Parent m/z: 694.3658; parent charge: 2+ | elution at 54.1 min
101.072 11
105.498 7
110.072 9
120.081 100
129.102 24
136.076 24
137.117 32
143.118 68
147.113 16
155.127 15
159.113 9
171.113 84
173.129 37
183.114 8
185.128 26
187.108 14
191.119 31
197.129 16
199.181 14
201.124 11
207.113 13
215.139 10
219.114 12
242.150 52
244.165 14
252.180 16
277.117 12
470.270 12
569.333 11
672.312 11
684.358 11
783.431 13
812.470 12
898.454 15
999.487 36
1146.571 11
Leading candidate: GLAFTDVDVDSIK(+8.01)
Probability correct: 0.99
Runners-up: n/a
PTMs: a heavy SILAC label on K13 | Theoretical neutral mass: 1386.7122 Da | Precursor mass error: +3.5 ppm | Matched intensity: 67% | Backbone bonds with an ion: 8 of 12 | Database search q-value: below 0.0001 | Protein match: Fibronectin (FN1, P02751) | Residues the ladder does not order: G1-L2, F4-T5, D10-I12
Peak labels:
Imm-F	120.081
y1-18	137.117
a2	143.118
y1	155.127
b2	171.113
internal SI-28	173.129
internal SI-18	183.114
internal LA	185.128
internal AF-28	191.119
internal SI	201.124
internal AF	219.114
b3	242.150
y4	470.270
y5	569.333
y6	684.358
y7	783.431
y8	898.454
y10	1146.571

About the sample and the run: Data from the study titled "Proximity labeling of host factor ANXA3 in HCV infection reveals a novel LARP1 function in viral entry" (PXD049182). The sample: organism: Homo sapiens; hepatitis C virus; strain: Huh7.5; material: cell lysate streptavidin pull-down; extract: biotinylated proteins, streptavidin enrichment, in-gel trypsin digest. Cleavage enzyme: trypsin. The spectra come from Q Exactive, and fragmentation was by HCD.